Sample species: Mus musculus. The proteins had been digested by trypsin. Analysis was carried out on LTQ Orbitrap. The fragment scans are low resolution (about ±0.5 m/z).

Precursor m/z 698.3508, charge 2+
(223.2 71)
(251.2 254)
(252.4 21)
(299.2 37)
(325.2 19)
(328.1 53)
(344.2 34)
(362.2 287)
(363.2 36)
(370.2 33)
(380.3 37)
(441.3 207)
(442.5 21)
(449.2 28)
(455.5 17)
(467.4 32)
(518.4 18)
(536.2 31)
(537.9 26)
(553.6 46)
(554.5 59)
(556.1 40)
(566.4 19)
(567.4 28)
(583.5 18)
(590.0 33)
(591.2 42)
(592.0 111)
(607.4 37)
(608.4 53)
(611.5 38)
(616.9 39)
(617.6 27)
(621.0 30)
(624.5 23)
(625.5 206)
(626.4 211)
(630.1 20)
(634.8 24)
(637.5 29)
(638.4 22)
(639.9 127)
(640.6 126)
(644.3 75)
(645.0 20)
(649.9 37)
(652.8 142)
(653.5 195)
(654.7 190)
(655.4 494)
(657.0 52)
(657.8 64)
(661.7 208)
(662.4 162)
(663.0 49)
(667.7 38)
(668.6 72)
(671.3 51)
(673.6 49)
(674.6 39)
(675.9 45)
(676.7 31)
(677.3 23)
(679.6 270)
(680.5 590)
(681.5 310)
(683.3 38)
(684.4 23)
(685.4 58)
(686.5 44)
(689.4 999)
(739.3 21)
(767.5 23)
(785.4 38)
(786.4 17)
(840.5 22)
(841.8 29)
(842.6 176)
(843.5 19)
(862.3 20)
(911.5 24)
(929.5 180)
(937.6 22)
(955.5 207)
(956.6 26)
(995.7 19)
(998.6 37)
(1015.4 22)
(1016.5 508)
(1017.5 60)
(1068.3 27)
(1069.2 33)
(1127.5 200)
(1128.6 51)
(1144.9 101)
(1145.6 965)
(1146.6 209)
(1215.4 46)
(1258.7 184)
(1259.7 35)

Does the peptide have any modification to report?
Yes. The peptide carries the following: a heavy SILAC label on R12.

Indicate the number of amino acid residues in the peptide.
Peptide length = 12 residues.

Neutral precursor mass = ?
Taking the proton mass 1.00728 off the m/z and then multiplying by 2 gives 1394.687 Da.

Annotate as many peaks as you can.
328.1	y2+ +FR[+6.0201]
441.3	y3+ +I
785.4	y6+ +QTD
842.6	y7+ +G
929.5	y8+ +S
1016.5	y9+ +S
1145.6	y10+ +E
1258.7	y11+ +L
251.2	b2+ +HL
380.3	b3+ +E
467.4	b4+ +S
739.3	b7+ +SGQ
840.5	b8+ +T
955.5	b9+ +D
767.5	y6-H2O+
911.5	y8-H2O+
998.6	y9-H2O+
1127.5	y10-H2O+
362.2	b3-H2O+
449.2	b4-H2O+
536.2	b5-H2O+
223.2	a2+
689.4	precursor-H2O++
363.2	b3-H2O+ M+1
442.5	y3+ M+1
786.4	y6+ M+1
843.5	y7+ M+1
956.6	b9+ M+1
1017.5	y9+ M+1
1146.6	y10+ M+1
1259.7	y11+ M+1

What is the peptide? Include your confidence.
{"HLESSGQTDIFR[+6.0201]": "99%"}

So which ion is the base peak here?
The peak at m/z 689.4 is the ion precursor-H2O++, which here means the whole peptide after loss of water.

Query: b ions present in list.
b2, b3, b4, b7, b8 and b9.